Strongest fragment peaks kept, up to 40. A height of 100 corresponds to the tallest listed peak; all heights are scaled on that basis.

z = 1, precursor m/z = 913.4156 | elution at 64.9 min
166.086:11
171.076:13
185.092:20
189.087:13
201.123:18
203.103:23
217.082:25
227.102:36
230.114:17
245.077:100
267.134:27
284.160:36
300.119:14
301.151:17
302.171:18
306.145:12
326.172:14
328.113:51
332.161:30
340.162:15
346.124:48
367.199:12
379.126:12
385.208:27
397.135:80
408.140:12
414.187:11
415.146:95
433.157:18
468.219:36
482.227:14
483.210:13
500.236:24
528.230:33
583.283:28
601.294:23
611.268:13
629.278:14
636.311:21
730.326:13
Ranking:
1) DETSLTTF (high)
PTMs: none; Formula: C39H60N8O17; Calculated monoisotopic mass: 912.4076 Da; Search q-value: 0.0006; From protein: Host cell factor 2 (HCFC2, Q9Y5Z7); Position in protein: 543-550; Taxon: Homo sapiens; Neutral mass: 912.408 Da
Interpreted peaks:
166.086:11 (y1)
171.076:13 (unknown)
185.092:20 (unknown)
189.087:13 (unknown)
201.123:18 (unknown)
203.103:23 (unknown)
217.082:25 (a2)
227.102:36 (unknown)
230.114:17 (unknown)
245.077:100 (b2)
267.134:27 (y2)
284.160:36 (int TSL-H2O)
300.119:14 (unknown)
301.151:17 (unknown)
302.171:18 (int TSL)
306.145:12 (unknown)
326.172:14 (unknown)
328.113:51 (unknown)
332.161:30 (unknown)
340.162:15 (unknown)
346.124:48 (b3)
367.199:12 (unknown)
379.126:12 (unknown)
385.208:27 (unknown)
397.135:80 (unknown)
408.140:12 (unknown)
414.187:11 (unknown)
415.146:95 (b4-H2O)
433.157:18 (b4)
468.219:36 (unknown)
482.227:14 (unknown)
483.210:13 (unknown)
500.236:24 (unknown)
528.230:33 (b5-H2O)
583.283:28 (unknown)
601.294:23 (unknown)
611.268:13 (unknown)
629.278:14 (b6-H2O)
636.311:21 (unknown)
730.326:13 (b7-H2O)

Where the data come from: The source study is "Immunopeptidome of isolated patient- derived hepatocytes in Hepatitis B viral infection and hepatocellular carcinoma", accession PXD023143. The material is from Homo sapiens. Conditions of this sample: extract: HLA-I bound peptides (immunoprecipitation). These peptides were analyzed without prior protease digestion. Precursors were fragmented using HCD; instrument: Orbitrap Fusion Lumos.